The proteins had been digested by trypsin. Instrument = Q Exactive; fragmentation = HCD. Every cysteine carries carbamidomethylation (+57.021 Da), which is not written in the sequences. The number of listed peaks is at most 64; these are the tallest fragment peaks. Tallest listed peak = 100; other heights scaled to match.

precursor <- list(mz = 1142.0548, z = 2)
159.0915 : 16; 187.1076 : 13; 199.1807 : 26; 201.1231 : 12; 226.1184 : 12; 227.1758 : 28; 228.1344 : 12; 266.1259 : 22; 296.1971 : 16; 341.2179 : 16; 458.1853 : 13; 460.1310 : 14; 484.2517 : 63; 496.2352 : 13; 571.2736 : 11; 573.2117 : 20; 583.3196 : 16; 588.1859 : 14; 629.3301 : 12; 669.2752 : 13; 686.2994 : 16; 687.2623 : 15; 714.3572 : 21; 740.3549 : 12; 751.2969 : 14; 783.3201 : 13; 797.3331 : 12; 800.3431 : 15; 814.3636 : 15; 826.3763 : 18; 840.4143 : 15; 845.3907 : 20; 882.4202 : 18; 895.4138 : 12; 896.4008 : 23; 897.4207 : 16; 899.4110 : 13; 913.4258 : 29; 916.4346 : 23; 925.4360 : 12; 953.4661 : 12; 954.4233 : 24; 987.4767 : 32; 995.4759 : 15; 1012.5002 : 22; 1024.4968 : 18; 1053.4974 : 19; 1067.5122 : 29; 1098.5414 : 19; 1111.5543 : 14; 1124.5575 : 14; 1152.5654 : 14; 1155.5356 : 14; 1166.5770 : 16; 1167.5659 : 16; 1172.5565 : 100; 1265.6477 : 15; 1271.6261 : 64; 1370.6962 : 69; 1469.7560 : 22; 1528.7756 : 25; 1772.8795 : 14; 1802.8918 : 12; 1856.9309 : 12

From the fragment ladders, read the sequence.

The precursor at m/z 1142.0548, charge 2+, has a neutral mass of 2282.095 Da.

y series | from C-terminus | start H2O + H+ (19.018):
y 484.2517: +465.2339 = an unread stretch
y 583.3196: +99.0679 = V
y 714.3572: +131.0376 = M
y 916.4346: +202.0774 = perhaps A + M, or D + S, or T + T (order unknown)
y 987.4767: +71.0421 = A
y 1172.5565: +185.0798 = perhaps A + N, or G + Q (order unknown)
y 1271.6261: +99.0696 = V
y 1370.6962: +99.0701 = V
y 1469.7560: +99.0598 = V
Going from the last y ion to the whole peptide (MH+): 813.35 = an unread stretch

Reading from the N-terminal end, the b series starts at a proton (1.007):
b2 227.1758: +226.1685 = a mass that would fit L/I + L/I
b3 341.2179: +114.0421 = N
b5 571.2736: +230.0557 = a mass that would fit D + D
b6 686.2994: +115.0258 = D
b7 814.3636: +128.0642 = Q
b8 913.4258: +99.0622 = V
b9 1012.5002: +99.0744 = V
b10 1111.5543: +99.0541 = V

So far the sequence reads (226.1685 Da)N(230.0557 Da)DQVVV(185.0798 Da)A(202.0774 Da)MV(465.2339 Da), with masses in place of the unread parts.

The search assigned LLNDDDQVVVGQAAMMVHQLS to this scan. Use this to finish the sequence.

- LL: calculated 226.168, observed 226.1685
- DD: calculated 230.054, observed 230.0557
- GQ: calculated 185.080, observed 185.0798
- AM: calculated 202.078, observed 202.0774
- HQLS: calculated 465.234, observed 465.2339
Total: 2282.104 Da calculated, 2282.095 Da from the precursor.

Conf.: confident
Fragment annotation: 484.2517 (y4) | 583.3196 (y5) | 714.3572 (y6) | 916.4346 (y8) | 987.4767 (y9) | 1172.5565 (y11) | 1271.6261 (y12) | 1370.6962 (y13) | 1469.7560 (y14) | 227.1758 (b2) | 341.2179 (b3) | 571.2736 (b5) | 686.2994 (b6) | 814.3636 (b7) | 913.4258 (b8) | 1012.5002 (b9) | 1111.5543 (b10) | 201.1231 (y2-H2O) | 899.4110 (y8-NH3) | 1155.5356 (y11-NH3) | 669.2752 (b6-NH3) | 797.3331 (b7-NH3) | 895.4138 (b8-H2O) | 896.4008 (b8-NH3) | 995.4759 (b9-NH3) | 199.1807 (a2) | 228.1344 (internal LN) | 266.1259 (internal HQ) | 458.1853 (internal LNDD) | 460.1310 (internal NDDD) | 496.2352 (internal MVHQ)